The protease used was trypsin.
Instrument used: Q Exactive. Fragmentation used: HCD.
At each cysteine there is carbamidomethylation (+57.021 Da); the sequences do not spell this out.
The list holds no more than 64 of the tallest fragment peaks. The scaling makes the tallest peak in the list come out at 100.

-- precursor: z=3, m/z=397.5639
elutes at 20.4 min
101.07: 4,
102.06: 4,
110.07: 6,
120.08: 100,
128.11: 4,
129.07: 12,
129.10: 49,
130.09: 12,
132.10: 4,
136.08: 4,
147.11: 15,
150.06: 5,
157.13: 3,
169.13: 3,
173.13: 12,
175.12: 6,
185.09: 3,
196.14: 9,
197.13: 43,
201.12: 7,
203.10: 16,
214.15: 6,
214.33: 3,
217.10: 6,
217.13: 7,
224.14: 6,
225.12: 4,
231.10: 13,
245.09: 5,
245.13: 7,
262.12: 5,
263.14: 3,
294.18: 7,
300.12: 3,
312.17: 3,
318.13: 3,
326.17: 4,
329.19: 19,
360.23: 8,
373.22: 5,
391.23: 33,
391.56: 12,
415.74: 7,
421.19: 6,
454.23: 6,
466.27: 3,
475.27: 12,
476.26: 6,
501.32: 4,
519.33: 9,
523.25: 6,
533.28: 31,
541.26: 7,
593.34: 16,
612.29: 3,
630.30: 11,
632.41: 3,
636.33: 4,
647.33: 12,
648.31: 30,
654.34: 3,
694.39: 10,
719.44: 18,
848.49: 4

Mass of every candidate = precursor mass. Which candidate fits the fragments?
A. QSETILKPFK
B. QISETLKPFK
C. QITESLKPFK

C
Matched b and y ions stand at 5 for A, 6 for B and 9 for C.

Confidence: confident
Peak assignments: 147.11 y1; 294.18 y2; 391.23 y3; 519.33 y4; 632.41 y5; 719.44 y6; 360.23 y6²⁺; 848.49 y7; 475.27 y8²⁺; 129.10 y1-H2O; 130.09 y1-NH3; 373.22 y3-H2O; 501.32 y4-H2O; 415.74 y7-H2O²⁺; 466.27 y8-H2O²⁺; 224.14 b2-H2O; 225.12 b2-NH3; 326.17 b3-NH3; 454.23 b4-H2O; 541.26 b5-H2O; 654.34 b6-H2O; 101.07 a1; 214.15 a2; 391.56 parent-H2O³⁺; 173.13 int. SL-CO; 201.12 int. SL; 203.10 int. TE-CO; 217.13 int. PF-CO; 231.10 int. TE; 245.13 int. PF; 300.12 int. TES-H2O; 318.13 int. TES; 102.06 immonium E; 120.08 immonium F